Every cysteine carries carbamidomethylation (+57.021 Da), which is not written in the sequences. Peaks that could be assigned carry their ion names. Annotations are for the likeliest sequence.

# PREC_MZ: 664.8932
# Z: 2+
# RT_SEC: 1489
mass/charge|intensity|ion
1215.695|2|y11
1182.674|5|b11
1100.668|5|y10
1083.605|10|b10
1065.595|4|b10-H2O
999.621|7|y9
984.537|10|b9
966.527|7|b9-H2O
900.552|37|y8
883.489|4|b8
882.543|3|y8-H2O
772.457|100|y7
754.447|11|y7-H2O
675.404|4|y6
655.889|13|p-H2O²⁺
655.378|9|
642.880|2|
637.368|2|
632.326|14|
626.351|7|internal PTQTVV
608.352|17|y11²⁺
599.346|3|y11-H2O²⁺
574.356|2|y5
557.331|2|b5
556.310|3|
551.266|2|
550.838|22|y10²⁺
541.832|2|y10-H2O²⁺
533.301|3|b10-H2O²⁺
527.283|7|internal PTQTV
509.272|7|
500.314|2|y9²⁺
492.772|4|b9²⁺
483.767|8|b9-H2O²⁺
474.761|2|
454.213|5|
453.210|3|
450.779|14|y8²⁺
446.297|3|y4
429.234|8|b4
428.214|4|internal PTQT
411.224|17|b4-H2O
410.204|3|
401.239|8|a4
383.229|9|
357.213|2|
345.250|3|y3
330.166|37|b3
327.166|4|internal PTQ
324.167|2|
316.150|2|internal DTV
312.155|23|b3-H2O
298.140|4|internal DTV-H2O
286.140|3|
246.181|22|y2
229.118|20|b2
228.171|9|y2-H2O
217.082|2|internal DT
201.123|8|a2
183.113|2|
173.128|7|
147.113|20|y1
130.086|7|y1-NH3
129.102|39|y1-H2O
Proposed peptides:
- IDTVKPTQTVVK | very high
Modified residues: none; Elemental formula: C59H105N15O19; Precursor error: +0.5 ppm; Protein match: FeS oxidoreductase (SMUL_2100, A0AA86AM59); Taxon: Sulfurospirillum multivorans

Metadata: Species listed for the study: Sulfurospirillum multivorans and Sulfurospirillum cavolei NBRC 109482. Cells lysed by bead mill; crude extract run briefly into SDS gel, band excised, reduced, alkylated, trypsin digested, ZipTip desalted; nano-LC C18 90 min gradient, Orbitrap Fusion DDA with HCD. Sample conditions: material: cells; extract: crude extract, short SDS gel cleanup. Enzyme used for proteolysis: trypsin. Recorded with HCD fragmentation (instrument: Orbitrap Fusion).